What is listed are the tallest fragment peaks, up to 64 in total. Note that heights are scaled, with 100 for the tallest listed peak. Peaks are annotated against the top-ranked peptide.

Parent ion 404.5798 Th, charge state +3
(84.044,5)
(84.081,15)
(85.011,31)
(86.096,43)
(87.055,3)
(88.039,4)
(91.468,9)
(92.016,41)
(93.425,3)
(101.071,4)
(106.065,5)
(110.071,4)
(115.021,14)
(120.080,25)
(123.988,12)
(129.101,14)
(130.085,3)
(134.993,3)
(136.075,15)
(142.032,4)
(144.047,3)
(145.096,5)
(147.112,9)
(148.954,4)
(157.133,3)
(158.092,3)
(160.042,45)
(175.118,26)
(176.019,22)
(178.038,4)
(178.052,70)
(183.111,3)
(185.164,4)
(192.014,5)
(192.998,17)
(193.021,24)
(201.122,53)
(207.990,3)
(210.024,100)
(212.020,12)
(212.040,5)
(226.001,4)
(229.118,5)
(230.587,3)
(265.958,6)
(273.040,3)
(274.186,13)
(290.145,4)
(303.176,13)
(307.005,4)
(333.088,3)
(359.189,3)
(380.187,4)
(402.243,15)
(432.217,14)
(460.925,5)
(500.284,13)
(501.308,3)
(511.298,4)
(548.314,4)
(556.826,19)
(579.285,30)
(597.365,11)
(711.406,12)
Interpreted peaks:
175.118,y1 +R
274.186,y2 +V
402.243,y3 +Q
501.308,y4 +V
500.284,y8^2+
556.826,y9^2+ +L
597.365,b5
711.406,b6 +N
158.092,y1-NH3
548.314,y9-NH3^2+
185.164,a2
84.044,imm E-H2O
86.096,imm L/I
87.055,imm N
101.071,imm Q
Assignment: VLRVENVQVR
Match confidence: very strong, 99%
Other contenders: none found
Error: +2.4 ppm
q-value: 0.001
Protein's organism: Homo sapiens
Residues the ladder does not order: R3-E5

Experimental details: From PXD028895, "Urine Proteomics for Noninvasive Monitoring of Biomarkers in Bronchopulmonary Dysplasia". Biological source: Homo sapiens. The proteins had been digested by trypsin. Which instrument and fragmentation? Q Exactive and HCD.